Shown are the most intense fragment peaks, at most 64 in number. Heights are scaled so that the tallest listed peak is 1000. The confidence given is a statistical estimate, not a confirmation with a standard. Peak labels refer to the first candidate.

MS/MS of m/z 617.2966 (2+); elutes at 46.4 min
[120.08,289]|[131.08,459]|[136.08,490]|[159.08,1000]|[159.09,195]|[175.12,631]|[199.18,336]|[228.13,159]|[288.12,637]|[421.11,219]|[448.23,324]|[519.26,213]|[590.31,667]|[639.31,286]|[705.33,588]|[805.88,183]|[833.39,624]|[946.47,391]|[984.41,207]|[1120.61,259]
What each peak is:
159.08,b2
590.31,y5
288.12,b3
175.12,y1
833.39,y7
705.33,y6
131.08,a2
946.47,y8
448.23,y3
519.26,y4
Ranking:
* SAELQDAAWSR [0.99]
Bonds covered: 8 of 10 | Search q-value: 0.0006

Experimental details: Peptides were produced with trypsin as the protease.